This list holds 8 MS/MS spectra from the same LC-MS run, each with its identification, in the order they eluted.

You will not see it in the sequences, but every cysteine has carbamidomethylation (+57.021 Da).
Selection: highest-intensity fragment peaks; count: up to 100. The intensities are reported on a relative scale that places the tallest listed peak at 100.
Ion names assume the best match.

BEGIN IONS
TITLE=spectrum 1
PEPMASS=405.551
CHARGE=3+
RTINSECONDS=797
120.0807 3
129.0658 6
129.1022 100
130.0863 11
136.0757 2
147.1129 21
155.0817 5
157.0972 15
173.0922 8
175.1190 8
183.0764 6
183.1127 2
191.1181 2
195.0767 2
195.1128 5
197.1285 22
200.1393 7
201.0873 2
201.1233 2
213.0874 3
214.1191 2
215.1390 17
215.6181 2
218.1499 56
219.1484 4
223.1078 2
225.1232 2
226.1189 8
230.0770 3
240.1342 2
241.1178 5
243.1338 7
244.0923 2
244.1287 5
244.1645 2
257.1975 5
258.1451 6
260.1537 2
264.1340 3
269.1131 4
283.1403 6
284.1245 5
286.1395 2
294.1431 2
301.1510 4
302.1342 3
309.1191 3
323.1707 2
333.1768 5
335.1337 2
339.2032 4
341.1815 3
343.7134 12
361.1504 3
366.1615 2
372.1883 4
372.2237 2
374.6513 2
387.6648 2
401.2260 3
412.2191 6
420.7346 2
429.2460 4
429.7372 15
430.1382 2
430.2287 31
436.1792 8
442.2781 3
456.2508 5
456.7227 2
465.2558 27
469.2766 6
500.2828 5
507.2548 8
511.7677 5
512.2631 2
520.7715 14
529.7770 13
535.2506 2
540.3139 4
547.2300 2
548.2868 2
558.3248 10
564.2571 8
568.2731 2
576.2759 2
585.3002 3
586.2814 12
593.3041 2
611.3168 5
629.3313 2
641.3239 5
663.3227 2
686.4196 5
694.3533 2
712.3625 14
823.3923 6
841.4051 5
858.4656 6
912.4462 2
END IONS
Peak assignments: 129.0658 int(AG), 129.1022 a1, 130.0863 y1-17, 147.1129 y1, 157.0972 b1, 173.0922 int(EA-28), 183.0764 int(EA-18), 200.1393 y2-18, 201.0873 int(EA), 201.1233 y2-17, 213.0874 int(PD), 215.6181 y4^2, 218.1499 y2, 244.0923 int(AGD), 244.1287 int(DK), 257.1975 int(KK), 258.1451 a2, 284.1245 int(PDA), 286.1395 b2, 301.1510 int(GDK), 333.1768 y3, 341.1815 int(KPD), 343.7134 y6^2, 372.1883 int(AGDK), 372.2237 int(DKK), 401.2260 y7^2, 412.2191 y4-18, 420.7346 y8-18^2, 429.2460 int(GDKK), 429.7372 y8^2, 430.2287 y4, 456.2508 y9-18^2, 465.2558 y9^2, 469.2766 int(DKKP), 520.7715 y10-18^2, 529.7770 y10^2, 540.3139 y5-18, 558.3248 y5, 686.4196 y6, 858.4656 y8
Assignment: [Carbamyl]-LEAGDKKPDAK
Assignment confidence: 99%
Mods: carbamylation on the N-terminus
Matched intensity: 63%
Protein: NADH dehydrogenase [ubiquinone] iron-sulfur protein 3, mitochondrial (NDUFS3, O75489)

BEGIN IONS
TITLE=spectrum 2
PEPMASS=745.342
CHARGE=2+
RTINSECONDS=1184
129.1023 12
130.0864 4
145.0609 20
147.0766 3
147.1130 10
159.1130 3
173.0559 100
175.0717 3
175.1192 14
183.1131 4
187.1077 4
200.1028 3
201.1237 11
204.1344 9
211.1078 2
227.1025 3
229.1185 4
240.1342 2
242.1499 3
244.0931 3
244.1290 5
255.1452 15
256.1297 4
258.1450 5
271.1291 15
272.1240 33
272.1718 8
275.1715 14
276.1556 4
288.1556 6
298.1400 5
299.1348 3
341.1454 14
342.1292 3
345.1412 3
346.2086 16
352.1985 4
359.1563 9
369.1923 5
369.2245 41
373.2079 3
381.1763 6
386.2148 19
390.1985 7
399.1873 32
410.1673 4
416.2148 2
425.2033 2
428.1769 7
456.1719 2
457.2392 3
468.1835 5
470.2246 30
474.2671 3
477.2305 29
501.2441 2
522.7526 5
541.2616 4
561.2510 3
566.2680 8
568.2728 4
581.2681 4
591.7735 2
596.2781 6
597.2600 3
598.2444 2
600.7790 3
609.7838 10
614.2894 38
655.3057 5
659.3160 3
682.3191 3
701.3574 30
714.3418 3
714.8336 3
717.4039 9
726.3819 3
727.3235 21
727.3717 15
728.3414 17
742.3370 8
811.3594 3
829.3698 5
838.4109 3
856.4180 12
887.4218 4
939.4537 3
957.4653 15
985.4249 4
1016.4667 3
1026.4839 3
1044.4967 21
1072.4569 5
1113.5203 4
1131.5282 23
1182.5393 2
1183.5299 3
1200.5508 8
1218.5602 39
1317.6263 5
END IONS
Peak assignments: 129.1023 y1-18, 130.0864 y1-17, 145.0609 a1, 147.0766 int(SS-28), 147.1130 y1, 159.1130 int(VS-28), 173.0559 b1, 175.0717 int(SS), 187.1077 int(VS), 244.0931 int(NE), 244.1290 a2, 258.1450 y2-18, 272.1240 b2, 276.1556 y2, 341.1454 b3-18, 359.1563 b3, 390.1985 y3, 428.1769 b4-18, 468.1835 int(HSNE), 477.2305 y4, 522.7526 y9^2, 566.2680 y10^2, 596.2781 y5-18, 597.2600 y5-17, 600.7790 y11-18^2, 609.7838 y11^2, 614.2894 y5, 659.3160 y12^2, 727.3717 y6, 838.4109 y7-18, 856.4180 y7, 939.4537 y8-18, 957.4653 y8, 1026.4839 y9-18, 1044.4967 y9, 1113.5203 y10-18, 1131.5282 y10, 1200.5508 y11-18, 1218.5602 y11, 1317.6263 y12
Assignment: [Carbamyl]-EVSSSTELHSNEK
Assignment confidence: 99%
Mods: carbamylation on the N-terminus
Matched intensity: 53%
Protein: 1-phosphatidylinositol 4,5-bisphosphate phosphodiesterase gamma-1 (PLCG1, P19174)

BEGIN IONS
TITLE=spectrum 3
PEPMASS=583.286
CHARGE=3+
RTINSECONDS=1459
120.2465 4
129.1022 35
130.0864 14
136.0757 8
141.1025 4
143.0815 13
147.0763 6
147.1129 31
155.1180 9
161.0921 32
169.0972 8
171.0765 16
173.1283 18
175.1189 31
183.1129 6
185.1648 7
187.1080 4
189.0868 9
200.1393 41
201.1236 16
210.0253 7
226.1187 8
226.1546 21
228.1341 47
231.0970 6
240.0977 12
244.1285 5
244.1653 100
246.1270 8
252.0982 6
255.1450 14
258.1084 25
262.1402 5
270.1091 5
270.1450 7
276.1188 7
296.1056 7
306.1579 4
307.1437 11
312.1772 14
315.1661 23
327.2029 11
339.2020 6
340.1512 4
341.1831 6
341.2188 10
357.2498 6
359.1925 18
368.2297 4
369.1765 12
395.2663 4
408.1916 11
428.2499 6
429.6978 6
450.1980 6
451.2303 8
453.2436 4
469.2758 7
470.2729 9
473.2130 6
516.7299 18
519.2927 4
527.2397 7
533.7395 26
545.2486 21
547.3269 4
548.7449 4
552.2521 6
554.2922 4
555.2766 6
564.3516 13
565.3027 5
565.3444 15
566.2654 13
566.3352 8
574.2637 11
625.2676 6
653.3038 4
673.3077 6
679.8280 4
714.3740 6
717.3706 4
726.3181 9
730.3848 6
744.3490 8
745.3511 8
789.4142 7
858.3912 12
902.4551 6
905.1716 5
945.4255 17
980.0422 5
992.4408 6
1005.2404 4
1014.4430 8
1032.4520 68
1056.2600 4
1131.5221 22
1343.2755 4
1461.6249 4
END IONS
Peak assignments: 129.1022 y1-18, 130.0864 y1-17, 147.1129 y1, 161.0921 a2, 171.0765 b2-18, 189.0868 b2, 258.1084 b3-18, 276.1188 b3, 307.1437 y2, 315.1661 int(SIN), 327.2029 int(NLV), 341.2188 int(INL), 408.1916 y3, 428.2499 int(SINL), 429.6978 y7^2, 473.2130 y8^2, 516.7299 y9^2, 527.2397 y4-18, 545.2486 y4, 566.2654 y10^2, 673.3077 y5, 679.8280 y12^2, 744.3490 y6, 745.3511 y6 isotope, 858.3912 y7, 945.4255 y8, 1014.4430 y9-18, 1032.4520 y9, 1131.5221 y10
Assignment: TSSINLVSSNAQHTCK selected as M+1
Assignment confidence: 90%
Mods: only the fixed ones
Matched intensity: 39%
Protein: G protein-regulated inducer of neurite outgrowth 3 (GPRIN3, Q6ZVF9)

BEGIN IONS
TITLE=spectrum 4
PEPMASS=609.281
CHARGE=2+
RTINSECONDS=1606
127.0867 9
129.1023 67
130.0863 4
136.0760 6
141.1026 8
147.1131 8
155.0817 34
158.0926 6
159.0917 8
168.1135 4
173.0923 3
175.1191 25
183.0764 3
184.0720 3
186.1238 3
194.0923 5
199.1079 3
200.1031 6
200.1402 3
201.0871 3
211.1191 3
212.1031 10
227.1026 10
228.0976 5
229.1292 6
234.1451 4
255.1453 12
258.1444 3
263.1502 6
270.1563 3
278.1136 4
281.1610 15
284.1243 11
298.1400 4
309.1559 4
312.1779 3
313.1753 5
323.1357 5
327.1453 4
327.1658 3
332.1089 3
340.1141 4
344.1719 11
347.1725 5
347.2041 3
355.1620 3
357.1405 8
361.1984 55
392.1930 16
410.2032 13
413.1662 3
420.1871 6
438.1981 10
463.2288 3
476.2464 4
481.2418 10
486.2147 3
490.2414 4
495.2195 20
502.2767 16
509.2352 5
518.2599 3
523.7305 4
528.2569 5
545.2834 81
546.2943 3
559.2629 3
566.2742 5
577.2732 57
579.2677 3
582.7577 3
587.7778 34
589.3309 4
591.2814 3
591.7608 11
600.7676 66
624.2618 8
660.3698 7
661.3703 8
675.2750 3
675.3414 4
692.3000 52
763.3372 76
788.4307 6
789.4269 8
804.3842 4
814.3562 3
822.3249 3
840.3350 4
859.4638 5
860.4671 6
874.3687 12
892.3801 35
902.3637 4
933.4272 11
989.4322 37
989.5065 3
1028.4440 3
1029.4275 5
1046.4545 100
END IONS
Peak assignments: 127.0867 int(GP-28), 155.0817 int(GP), 158.0926 y1-17, 159.0917 imm(W), 173.0923 int(EA-28), 175.1191 y1, 183.0764 int(EA-18), 199.1079 int(PE-28), 201.0871 int(EA), 211.1191 b2-18, 212.1031 b2-17, 227.1026 int(PE), 229.1292 b2, 284.1243 int(GPE), 298.1400 int(PEA), 309.1559 b3-17, 332.1089 int(DSE), 344.1719 y2-17, 355.1620 int(GPEA), 361.1984 y2, 413.1662 int(PEAD), 438.1981 b4-17, 486.2147 y8-18^2, 490.2414 y3, 495.2195 y8^2, 509.2352 b5-17, 523.7305 y9^2, 559.2629 y4-18, 577.2732 y4, 600.7676 precursor-17^2, 624.2618 b6-17, 675.2750 y5-17, 692.3000 y5, 763.3372 y6, 840.3350 b8-17, 874.3687 y7-18, 892.3801 y7, 989.4322 y8, 1028.4440 y9-18, 1029.4275 y9-17, 1046.4545 y9
Assignment: [Carbamyl]-KGPEADSEWR
Assignment confidence: 99%
Mods: carbamylation on the N-terminus
Matched intensity: 59%
Protein: Eukaryotic translation initiation factor 3 subunit A (EIF3A, Q14152)

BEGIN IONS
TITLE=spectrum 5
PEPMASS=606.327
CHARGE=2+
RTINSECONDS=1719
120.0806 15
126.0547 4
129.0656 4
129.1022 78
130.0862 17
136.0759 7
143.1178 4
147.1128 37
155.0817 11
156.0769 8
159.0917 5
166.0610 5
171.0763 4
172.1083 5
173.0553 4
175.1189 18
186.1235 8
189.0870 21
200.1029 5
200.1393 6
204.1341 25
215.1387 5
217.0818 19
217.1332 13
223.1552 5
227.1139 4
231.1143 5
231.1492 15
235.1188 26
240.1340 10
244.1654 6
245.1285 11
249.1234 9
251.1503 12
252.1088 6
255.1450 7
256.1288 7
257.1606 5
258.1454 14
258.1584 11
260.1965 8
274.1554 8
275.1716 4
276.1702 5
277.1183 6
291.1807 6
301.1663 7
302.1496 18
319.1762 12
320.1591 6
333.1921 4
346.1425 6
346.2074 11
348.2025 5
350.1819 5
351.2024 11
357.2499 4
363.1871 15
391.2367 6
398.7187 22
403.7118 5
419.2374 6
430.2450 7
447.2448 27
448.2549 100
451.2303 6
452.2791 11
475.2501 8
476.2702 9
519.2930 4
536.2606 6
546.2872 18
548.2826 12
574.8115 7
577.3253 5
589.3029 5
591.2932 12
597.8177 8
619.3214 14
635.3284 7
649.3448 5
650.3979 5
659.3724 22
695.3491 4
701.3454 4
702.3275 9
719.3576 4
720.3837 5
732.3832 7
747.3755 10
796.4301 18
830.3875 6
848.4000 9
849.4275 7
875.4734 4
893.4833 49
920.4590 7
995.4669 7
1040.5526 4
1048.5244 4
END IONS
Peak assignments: 120.0806 imm(F), 129.1022 y1-18, 130.0862 y1-17, 147.1128 y1, 172.1083 b1, 257.1606 y2-18, 258.1454 y2-17, 275.1716 y2, 291.1807 a2, 301.1663 b2-18, 302.1496 b2-17, 319.1762 b2, 346.2074 y3, 348.2025 int(PHL), 398.7187 y7^2, 419.2374 int(PHLA), 447.2448 y8^2, 451.2303 int(HLAE), 475.2501 y4, 536.2606 b4-17, 546.2872 y5, 548.2826 int(PHLAE), 597.8177 precursor-17^2, 619.3214 int(PHLAEA), 649.3448 b5-17, 659.3724 y6, 720.3837 b6-17, 796.4301 y7, 849.4275 b7-17, 875.4734 y8-18, 893.4833 y8, 920.4590 b8-17, 1040.5526 y9, 1048.5244 b9-17
Assignment: [Carbamyl]-KFPHLAEAQK
Assignment confidence: 90%
Mods: carbamylation on the N-terminus
Matched intensity: 44%
Protein: Large ribosomal subunit protein uL29m (MRPL47, Q9HD33)

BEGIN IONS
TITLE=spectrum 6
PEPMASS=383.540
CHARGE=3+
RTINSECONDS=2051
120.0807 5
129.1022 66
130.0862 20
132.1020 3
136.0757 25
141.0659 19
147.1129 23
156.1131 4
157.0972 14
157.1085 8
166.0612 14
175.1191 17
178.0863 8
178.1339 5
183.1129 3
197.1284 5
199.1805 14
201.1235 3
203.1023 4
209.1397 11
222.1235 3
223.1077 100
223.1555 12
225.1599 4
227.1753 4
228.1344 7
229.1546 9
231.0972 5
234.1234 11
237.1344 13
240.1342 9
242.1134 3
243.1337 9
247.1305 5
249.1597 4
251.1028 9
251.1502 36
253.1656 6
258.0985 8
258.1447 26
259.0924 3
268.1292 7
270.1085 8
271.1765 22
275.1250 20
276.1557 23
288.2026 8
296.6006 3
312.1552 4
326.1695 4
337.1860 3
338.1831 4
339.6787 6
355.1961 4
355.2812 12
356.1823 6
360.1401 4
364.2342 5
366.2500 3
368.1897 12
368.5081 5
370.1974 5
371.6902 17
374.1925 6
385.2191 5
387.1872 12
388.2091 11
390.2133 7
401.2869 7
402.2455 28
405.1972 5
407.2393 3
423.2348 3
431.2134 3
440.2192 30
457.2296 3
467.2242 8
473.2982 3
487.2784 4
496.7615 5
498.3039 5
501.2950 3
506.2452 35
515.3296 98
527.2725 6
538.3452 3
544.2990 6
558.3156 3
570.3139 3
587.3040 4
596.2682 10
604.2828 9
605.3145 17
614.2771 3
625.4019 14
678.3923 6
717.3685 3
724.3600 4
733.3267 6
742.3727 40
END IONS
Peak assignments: 129.1022 a1, 130.0862 y1-17, 147.1129 y1, 157.0972 b1, 203.1023 y3^2, 258.1447 y2-18, 276.1557 y2, 338.1831 int(HVT), 360.1401 int(TEE), 371.6902 y6^2, 374.1925 int(HHV), 387.1872 y3-18, 388.2091 int(LHH), 405.1972 y3, 407.2393 b3, 431.2134 y7-18^2, 440.2192 y7^2, 467.2242 int(HVTE), 487.2784 int(LHHV), 496.7615 y8^2, 506.2452 y4, 544.2990 b4, 587.3040 y5-18, 605.3145 y5, 724.3600 y6-18, 742.3727 y6
Assignment: [Carbamyl]-LLHHVTEEK
Assignment confidence: 99%
Mods: carbamylation on the N-terminus
Matched intensity: 34%
Protein: Ribonuclease H2 subunit B (RNASEH2B, Q5TBB1)

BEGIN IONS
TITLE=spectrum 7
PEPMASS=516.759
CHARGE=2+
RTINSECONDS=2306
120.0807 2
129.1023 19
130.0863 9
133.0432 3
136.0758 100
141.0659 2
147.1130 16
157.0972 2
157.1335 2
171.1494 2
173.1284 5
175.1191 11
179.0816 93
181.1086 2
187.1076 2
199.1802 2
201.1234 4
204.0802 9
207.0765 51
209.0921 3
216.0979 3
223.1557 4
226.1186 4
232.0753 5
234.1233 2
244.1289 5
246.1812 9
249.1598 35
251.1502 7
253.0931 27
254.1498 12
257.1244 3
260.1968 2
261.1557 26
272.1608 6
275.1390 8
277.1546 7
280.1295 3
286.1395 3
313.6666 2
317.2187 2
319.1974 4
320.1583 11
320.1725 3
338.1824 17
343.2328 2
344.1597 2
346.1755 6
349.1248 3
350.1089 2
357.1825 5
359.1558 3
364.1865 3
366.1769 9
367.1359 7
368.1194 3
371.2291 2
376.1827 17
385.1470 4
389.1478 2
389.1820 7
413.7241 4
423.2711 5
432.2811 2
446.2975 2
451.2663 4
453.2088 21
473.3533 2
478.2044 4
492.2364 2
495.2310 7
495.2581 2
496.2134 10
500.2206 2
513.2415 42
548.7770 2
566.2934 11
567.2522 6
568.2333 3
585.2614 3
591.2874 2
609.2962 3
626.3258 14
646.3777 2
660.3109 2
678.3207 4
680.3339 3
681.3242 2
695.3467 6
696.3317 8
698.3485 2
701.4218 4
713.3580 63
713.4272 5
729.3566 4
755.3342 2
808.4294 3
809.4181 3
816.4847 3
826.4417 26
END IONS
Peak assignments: 129.1023 y1-18, 130.0863 y1-17, 136.0758 imm(Y), 147.1130 y1, 173.1284 int(LS-28), 179.0816 a1, 201.1234 int(LS), 207.0765 b1, 223.1557 int(LH-28), 244.1289 y2-17, 251.1502 int(LH), 253.0931 int(HD), 257.1244 y4^2, 261.1557 y2, 313.6666 y5^2, 320.1583 b2, 320.1725 int(SLH-18), 338.1824 int(SLH), 357.1825 y6^2, 359.1558 y3-17, 366.1769 int(LHD), 367.1359 int(HDN), 376.1827 y3, 389.1820 b3-18, 413.7241 y7^2, 451.2663 int(LSLH), 453.2088 int(SLHD), 495.2310 y4-18, 496.2134 y4-17, 513.2415 y4, 609.2962 y5-17, 626.3258 y5, 695.3467 y6-18, 696.3317 y6-17, 713.3580 y6, 808.4294 y7-18, 809.4181 y7-17, 826.4417 y7
Assignment: [Carbamyl]-YLSLHDNK
Assignment confidence: 99%
Mods: carbamylation on the N-terminus
Matched intensity: 72%
Protein: WD repeat-containing protein 82 (WDR82, Q6UXN9)

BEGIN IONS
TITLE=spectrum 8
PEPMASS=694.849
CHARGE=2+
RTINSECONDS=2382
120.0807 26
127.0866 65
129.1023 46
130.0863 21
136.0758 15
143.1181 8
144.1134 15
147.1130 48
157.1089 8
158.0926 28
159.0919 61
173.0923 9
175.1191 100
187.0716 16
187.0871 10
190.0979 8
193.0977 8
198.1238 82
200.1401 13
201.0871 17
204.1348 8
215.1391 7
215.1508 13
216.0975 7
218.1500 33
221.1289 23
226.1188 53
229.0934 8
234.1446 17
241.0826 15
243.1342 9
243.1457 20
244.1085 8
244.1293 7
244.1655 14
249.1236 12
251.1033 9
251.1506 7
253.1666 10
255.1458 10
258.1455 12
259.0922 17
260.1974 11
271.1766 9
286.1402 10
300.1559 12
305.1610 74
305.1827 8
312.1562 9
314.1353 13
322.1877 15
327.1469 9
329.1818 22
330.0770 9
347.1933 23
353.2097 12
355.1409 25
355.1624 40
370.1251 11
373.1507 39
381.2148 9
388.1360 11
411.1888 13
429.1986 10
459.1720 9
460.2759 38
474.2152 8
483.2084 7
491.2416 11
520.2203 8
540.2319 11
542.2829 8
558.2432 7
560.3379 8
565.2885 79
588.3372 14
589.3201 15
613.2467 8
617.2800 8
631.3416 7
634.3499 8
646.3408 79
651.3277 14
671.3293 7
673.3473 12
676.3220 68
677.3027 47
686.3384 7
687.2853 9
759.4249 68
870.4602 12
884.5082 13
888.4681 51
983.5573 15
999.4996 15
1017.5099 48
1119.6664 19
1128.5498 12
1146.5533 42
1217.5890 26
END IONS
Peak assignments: 129.1023 y1-18, 130.0863 y1-17, 144.1134 a1, 147.1130 y1, 200.1401 y2-18, 215.1508 a2, 218.1500 y2, 226.1188 b2-17, 243.1457 b2, 300.1559 int(ELG), 329.1818 y3-18, 347.1933 y3, 355.1624 b3-17, 370.1251 int(EEE-18), 388.1360 int(EEE), 429.1986 int(EELG), 459.1720 int(AEEE), 460.2759 y4, 589.3201 y5, 613.2467 b5-17, 646.3408 y6, 686.3384 precursor-17^2, 759.4249 y7, 870.4602 y8-18, 888.4681 y8, 999.4996 y9-18, 1017.5099 y9, 1128.5498 y10-18, 1146.5533 y10, 1217.5890 y11
Assignment: [Carbamyl]-KAEEELGELEAK
Assignment confidence: 95%
Mods: carbamylation on the N-terminus
Matched intensity: 38%
Protein: Structural maintenance of chromosomes protein 3 (SMC3, Q9UQE7)

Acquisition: The sample is from Homo sapiens. The sample: clinical group: histologically normal; time: adult; material: CD4+ T cells; extract: basic reversed-phase peptide fractionation; method: basic reversed-phase fractionation, LTQ Orbitrap Elite; fraction: 03. Digestion of the proteins employed trypsin. Dissociation method: HCD.